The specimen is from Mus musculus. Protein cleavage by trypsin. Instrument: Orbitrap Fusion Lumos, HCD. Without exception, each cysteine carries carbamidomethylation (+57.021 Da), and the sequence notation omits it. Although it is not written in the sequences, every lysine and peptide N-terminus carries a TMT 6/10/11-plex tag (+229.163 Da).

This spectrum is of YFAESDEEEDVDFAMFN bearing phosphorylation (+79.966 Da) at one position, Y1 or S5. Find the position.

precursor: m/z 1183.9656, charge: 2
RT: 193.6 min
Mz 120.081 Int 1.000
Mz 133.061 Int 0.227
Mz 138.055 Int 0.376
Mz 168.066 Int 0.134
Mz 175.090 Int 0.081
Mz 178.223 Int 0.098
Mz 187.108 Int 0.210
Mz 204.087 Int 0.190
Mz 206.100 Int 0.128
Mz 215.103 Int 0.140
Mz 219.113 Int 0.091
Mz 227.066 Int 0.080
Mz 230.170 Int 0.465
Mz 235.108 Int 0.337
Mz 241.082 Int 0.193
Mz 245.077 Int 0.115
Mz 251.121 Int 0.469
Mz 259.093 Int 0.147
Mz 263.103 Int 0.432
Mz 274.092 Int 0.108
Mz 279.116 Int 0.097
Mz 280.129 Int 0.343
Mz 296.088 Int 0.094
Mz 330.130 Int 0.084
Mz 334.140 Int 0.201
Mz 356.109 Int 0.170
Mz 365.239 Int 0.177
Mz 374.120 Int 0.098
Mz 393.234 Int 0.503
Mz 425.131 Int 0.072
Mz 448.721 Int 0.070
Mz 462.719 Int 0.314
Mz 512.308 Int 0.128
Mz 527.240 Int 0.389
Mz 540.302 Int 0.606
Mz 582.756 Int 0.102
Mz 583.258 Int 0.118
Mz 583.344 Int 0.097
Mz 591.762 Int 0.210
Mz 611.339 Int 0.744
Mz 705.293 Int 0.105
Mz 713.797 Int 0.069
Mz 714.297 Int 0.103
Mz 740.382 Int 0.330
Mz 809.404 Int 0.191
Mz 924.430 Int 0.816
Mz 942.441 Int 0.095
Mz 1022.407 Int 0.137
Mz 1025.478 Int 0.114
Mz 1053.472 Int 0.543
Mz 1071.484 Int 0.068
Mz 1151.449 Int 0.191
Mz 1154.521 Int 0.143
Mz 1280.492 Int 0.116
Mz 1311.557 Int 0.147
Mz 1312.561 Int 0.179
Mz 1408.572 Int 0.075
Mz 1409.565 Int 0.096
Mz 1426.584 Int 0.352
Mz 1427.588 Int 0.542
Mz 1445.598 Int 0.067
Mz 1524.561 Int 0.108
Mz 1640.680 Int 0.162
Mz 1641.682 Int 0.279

Supporting ion data: b1 at 393.234, b2 at 540.302 and b3 at 611.339. Fit: S5, not Y1. site: S5 | peptide: YFAES[+79.9663]DEEEDVDFAMFN.

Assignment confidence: 0.99
Fragment ions:
* 133.061 = y1
* 280.129 = y2
* 393.234 = b1
* 540.302 = b2
* 611.339 = b3
* 740.382 = b4
* 1022.407 = b6
* 1151.449 = b7
* 1280.492 = b8
* 1524.561 = b10
* 263.103 = y2-NH3
* 809.404 = b5-H3PO4
* 924.430 = b6-H3PO4
* 1053.472 = b7-H3PO4
* 1311.557 = b9-H3PO4
* 1426.584 = b10-H3PO4
* 1640.680 = b12-H3PO4
* 365.239 = a1
* 512.308 = a2
* 583.344 = a3
* 187.108 = internal DV-CO
* 215.103 = internal DV
* 219.113 = internal FA
* 227.066 = internal DE-H2O
* 241.082 = internal EE-H2O
* 245.077 = internal DE
* 251.121 = internal MF-CO
* 259.093 = internal EE
* 279.116 = internal MF
* 330.130 = internal DVD
* 334.140 = internal DFA
* 356.109 = internal DEE-H2O
* 374.120 = internal DEE
* 120.081 = immonium F
* 230.170 = cleaved tag
* 1312.561 = b9-H3PO4 isotope
* 1427.588 = b10-H3PO4 isotope
* 1641.682 = b12-H3PO4 isotope